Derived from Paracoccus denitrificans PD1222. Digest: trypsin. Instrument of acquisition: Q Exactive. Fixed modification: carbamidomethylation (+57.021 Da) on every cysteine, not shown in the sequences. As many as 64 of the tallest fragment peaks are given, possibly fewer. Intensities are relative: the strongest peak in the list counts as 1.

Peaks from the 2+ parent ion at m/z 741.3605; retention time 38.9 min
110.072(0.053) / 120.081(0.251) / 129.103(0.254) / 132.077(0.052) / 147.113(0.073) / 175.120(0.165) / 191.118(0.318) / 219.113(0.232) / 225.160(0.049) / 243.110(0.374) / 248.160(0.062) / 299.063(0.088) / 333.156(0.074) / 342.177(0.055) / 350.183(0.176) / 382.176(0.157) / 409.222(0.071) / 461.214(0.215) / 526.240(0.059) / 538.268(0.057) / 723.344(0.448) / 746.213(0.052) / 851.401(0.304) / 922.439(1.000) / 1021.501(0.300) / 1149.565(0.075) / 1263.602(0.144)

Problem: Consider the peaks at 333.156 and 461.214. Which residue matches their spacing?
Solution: A difference of 128.058 is observed; it matches glutamine (Q), residue mass 128.059.

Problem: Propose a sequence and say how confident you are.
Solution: AFNQVAQGQESFR
Match probability: 99%

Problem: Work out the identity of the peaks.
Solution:
y1 175.120
y3 409.222
y4 538.268
y6 723.344
y7 851.401
y8 922.439
y9 1021.501
y10 1149.565
y11 1263.602
b2 219.113
b3 333.156
b4 461.214
a2 191.118
int. NQ 243.110
int. NQV 342.177
immonium F 120.081

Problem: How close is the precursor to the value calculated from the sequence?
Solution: By calculation the m/z is 741.3602, which means an error of +0.4 ppm.

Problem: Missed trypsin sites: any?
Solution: Count: 0.

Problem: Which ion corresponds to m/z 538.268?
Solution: m/z 538.268 is labelled y4, which refers to the last 4 residues (ESFR), charge 1+.

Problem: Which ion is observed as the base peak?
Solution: The ion y8 gives the peak at m/z 922.439; it corresponds to the last 8 residues (AQGQESFR), charge 1+.